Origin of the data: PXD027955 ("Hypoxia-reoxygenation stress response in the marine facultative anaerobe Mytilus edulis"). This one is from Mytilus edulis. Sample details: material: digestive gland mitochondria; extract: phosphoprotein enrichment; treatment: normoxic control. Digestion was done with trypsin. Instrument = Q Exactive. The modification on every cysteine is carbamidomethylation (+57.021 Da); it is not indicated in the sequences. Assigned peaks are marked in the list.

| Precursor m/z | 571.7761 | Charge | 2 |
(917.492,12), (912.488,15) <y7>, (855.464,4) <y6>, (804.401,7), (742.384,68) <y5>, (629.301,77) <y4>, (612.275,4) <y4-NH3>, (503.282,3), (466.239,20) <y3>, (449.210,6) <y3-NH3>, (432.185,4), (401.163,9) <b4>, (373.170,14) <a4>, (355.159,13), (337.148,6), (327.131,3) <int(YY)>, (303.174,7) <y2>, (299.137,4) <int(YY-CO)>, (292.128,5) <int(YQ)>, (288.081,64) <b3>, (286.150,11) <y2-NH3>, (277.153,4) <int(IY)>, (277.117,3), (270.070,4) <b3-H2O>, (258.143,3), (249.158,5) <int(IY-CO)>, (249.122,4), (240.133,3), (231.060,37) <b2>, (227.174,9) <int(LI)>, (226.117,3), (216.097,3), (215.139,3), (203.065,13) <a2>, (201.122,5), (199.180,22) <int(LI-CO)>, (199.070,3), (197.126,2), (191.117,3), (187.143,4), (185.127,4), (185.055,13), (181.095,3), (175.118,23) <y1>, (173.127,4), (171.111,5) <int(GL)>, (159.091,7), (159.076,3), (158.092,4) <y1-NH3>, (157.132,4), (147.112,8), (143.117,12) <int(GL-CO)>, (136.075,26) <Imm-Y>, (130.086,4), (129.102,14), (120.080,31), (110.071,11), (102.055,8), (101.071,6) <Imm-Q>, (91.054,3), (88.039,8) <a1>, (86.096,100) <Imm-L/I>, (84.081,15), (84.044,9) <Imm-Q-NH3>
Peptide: DDGLIYYQR, high
Calculated monoisotopic mass: 1141.5404 Da | Precursor mass error: -2.4 ppm | Share of listed intensity explained: 74% | Bonds covered: 7 of 8 | From protein: Alpha/beta hydrolase fold-3 domain-containing protein (MEDL_12315, A0A8S3QRD0) | Organism: Mytilus edulis | Neutral mass: 1141.538 Da | Order taken from the database: none